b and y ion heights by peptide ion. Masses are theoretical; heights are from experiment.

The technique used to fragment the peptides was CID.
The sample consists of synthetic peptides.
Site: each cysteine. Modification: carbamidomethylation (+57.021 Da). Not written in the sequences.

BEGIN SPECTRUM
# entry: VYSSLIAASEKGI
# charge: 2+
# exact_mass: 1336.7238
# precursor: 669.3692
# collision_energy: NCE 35
mass,Rel. Int. %,label
189.123,1,y2
263.139,12,b2
317.218,14,y3
338.187,1,y7^2+
350.171,6,b3
437.203,2,b4
446.261,17,y4
451.271,4,y9^2+
533.293,69,y5
538.303,18,y11^2+
550.287,34,b5
575.311,8,b11^2+
603.822,42,b12^2+
604.330,100,y6
619.835,7,y12^2+
663.371,1,b6
675.367,35,y7
734.408,28,b7
788.451,84,y8
805.445,33,b8
892.477,8,b9
901.535,11,y9
988.567,15,y10
1021.520,13,b10
1075.599,58,y11
1149.615,35,b11
1206.636,31,b12
1238.663,2,y12
END SPECTRUM

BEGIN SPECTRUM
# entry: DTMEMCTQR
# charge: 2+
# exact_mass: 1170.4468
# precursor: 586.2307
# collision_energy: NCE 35
mass,Rel. Int. %,label
175.119,5,y1
217.082,7,b2
303.178,19,y2
348.122,10,b3
348.152,10,y5^2+
404.225,36,y3
412.673,3,y6^2+
477.165,50,b4
478.193,81,y7^2+
528.717,10,y8^2+
564.256,84,y4
608.205,29,b5
695.296,100,y5
768.236,20,b6
824.339,85,y6
869.284,9,b7
955.379,32,y7
997.342,14,b8
END SPECTRUM

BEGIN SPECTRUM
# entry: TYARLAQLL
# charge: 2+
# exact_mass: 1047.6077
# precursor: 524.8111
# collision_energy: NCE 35
mass,Rel. Int. %,label
245.186,21,y2
265.118,9,b2
303.174,1,b5^2+
336.155,2,b3
338.692,1,b6^2+
357.237,1,y6^2+
373.245,13,y3
402.722,13,b7^2+
444.282,4,y4
459.264,100,b8^2+
474.287,1,y8^2+
492.257,5,b4
557.366,3,y5
605.341,6,b5
676.378,26,b6
713.467,4,y6
784.504,26,y7
804.436,44,b7
917.520,12,b8
947.567,1,y8
END SPECTRUM